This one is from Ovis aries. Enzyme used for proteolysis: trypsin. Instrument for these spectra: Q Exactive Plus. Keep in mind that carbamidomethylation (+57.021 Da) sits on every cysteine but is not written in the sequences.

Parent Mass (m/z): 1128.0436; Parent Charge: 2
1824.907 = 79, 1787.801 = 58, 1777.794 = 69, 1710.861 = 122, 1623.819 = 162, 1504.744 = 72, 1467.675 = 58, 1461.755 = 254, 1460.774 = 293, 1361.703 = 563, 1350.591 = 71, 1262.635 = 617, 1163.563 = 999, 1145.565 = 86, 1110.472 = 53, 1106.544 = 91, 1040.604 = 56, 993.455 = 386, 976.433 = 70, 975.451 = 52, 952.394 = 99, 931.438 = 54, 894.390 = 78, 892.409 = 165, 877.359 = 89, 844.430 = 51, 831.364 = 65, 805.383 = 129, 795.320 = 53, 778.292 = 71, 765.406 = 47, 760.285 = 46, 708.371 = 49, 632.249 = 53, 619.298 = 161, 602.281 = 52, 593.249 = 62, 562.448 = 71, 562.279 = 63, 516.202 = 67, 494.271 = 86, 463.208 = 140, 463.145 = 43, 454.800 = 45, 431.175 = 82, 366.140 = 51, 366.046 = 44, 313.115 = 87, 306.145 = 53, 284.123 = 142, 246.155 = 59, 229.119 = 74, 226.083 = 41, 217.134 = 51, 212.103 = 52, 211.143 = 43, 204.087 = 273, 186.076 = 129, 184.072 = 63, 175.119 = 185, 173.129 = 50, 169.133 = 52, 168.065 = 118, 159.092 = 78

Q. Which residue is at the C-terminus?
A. Arginine (R).

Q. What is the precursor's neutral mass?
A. Neutral mass: 2254.073 Da; formula: (m/z − 1.00728) × 2.

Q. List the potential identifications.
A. DSVENSYVVVGITSWGVGCAR
Conf.: 99%
Competing matches: none found

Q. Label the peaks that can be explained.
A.
1163.563	y11
1262.635	b12
1361.703	y13
993.455	b9
1460.774	y14
175.119	y1
892.409	y8
1623.819	y15
619.298	y6
284.123	b3-H2O
463.208	y4
805.383	y7
1710.861	y16
1106.544	y10
877.359	b8-NH3
1145.565	y11-H2O
431.175	b4
1824.907	y17
894.390	b8
159.092	imm W
229.119	int(VE)
778.292	b7-NH3
976.433	b9-NH3
562.279	y5
246.155	y2
795.320	b7
632.249	b6
602.281	y6-NH3
975.451	b9-H2O

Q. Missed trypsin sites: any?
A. None were missed.

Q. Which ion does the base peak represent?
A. The ion y11 accounts for m/z 1163.563: the last 11 residues (GITSWGVGCAR), charge 1+.

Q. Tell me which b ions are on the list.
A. b4, b6, b7, b8, b9 and b12.

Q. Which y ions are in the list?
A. y1, y2, y4, y5, y6, y7, y8, y10, y11, y13, y14, y15, y16 and y17.